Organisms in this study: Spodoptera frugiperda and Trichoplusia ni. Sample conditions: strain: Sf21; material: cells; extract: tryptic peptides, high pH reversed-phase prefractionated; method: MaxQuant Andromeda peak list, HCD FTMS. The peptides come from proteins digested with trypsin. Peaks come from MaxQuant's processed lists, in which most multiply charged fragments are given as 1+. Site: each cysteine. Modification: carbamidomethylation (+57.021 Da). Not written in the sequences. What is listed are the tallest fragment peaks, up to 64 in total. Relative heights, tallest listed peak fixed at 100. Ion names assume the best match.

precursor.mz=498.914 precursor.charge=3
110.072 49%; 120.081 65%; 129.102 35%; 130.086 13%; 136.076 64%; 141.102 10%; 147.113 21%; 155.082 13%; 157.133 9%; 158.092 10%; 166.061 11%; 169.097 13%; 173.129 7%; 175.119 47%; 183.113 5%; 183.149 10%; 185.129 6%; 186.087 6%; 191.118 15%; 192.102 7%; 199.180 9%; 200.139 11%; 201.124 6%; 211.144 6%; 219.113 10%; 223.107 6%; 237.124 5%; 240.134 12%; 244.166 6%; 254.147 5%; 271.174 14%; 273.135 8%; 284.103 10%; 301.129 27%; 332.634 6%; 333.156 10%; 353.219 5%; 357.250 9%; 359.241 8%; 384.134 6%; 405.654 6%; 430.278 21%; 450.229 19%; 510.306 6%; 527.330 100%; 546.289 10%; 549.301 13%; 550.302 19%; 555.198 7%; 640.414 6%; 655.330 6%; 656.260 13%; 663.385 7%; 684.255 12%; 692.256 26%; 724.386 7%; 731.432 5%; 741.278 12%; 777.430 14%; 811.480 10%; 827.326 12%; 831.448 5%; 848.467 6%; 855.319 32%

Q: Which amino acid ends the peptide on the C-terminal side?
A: Arginine [R].

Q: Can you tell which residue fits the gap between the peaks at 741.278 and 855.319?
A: Gap 114.041: asparagine (N), residue mass 114.043.

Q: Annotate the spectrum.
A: 110.072 imm H, 136.076 imm Y, 141.102 internal-PA-CO, 157.133 internal-AL-CO, 158.092 y1-NH3, 169.097 internal-PA, 175.119 y1, 183.149 internal-LP-CO, 185.129 internal-AL, 211.144 internal-LP, 240.134 internal-PAA, 271.174 y2-NH3, 273.135 a2, 301.129 b2, 353.219 internal-LPAA, 359.241 y3, 384.134 internal-HMD, 430.278 y4, 510.306 y5-NH3, 527.330 y5, 640.414 y6, 656.260 a5, 684.255 b5, 741.278 b6, 811.480 y8, 827.326 a7, 855.319 b7

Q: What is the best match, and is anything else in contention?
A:
1. YHMDHGNLPAALR (0.99)